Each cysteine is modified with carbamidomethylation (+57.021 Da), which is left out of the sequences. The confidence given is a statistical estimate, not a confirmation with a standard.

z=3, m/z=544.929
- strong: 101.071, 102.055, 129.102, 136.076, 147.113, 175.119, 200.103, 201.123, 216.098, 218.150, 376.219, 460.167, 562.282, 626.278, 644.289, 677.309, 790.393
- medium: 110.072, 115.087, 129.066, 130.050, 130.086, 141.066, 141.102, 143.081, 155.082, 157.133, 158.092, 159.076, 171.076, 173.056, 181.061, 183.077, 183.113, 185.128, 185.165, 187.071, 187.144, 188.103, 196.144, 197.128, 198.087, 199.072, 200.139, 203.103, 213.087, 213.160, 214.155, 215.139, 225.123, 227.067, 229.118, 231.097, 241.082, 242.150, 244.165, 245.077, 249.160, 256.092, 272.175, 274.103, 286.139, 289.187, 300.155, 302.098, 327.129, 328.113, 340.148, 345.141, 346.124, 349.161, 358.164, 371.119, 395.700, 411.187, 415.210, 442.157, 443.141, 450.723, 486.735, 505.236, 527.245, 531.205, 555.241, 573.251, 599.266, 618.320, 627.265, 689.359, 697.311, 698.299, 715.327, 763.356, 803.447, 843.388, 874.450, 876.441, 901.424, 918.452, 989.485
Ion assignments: {"147.113": "y1 +K", "218.150": "y2 +A", "289.187": "y3 +A", "376.219": "y4 +S", "562.282": "y6 +GE", "677.309": "y7 +D", "790.393": "y8 +L", "395.700": "y8++", "918.452": "y9 +Q", "989.485": "y10 +A", "216.098": "b2 +NT", "345.141": "b3 +E", "460.167": "b4 +D", "573.251": "b5 +L", "644.289": "b6 +A", "715.327": "b7 +A", "843.388": "b8 +Q", "129.102": "y1-H2O", "130.086": "y1-NH3", "200.139": "y2-H2O", "201.123": "y2-NH3", "901.424": "y9-NH3", "450.723": "y9-H2O++", "486.735": "y10-NH3++", "198.087": "b2-H2O", "199.072": "b2-NH3", "327.129": "b3-H2O", "328.113": "b3-NH3", "442.157": "b4-H2O", "443.141": "b4-NH3", "555.241": "b5-H2O", "626.278": "b6-H2O", "627.265": "b6-NH3", "697.311": "b7-H2O", "698.299": "b7-NH3", "188.103": "a2", "115.087": "int AA-CO", "141.066": "int SA-H2O", "143.081": "int AA", "157.133": "int LA-CO", "159.076": "int SA", "173.056": "int DG", "185.128": "int LA", "187.071": "int GE", "200.103": "int AQ", "203.103": "int TE-CO", "213.087": "int TE-H2O", "214.155": "int QL-CO", "227.067": "int ED-H2O", "229.118": "int DL", "231.097": "int TE", "242.150": "int QL", "245.077": "int ED", "256.092": "int GES-H2O", "274.103": "int GES", "286.139": "int LDG", "300.155": "int DLA", "302.098": "int DGE", "346.124": "int TED", "101.071": "immonium Q", "102.055": "immonium E"}
Possible identities:
  NTEDLAAQLDGESAAK: near certain, 99%
Theoretical neutral mass: 1631.7639 Da
Backbone bonds with an ion: 13 of 15
Residues whose order the peaks leave open: N1-T2, G11-E12

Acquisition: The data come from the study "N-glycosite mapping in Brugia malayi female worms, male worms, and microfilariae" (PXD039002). The sample was sourced from Brugia malayi. Sample details: material: whole worms; time: adult male; treatment: PNGase F deglycosylation in 18O water; extract: total tryptic peptides (no enrichment). The digesting enzyme was trypsin. Instrument for these spectra: Q Exactive.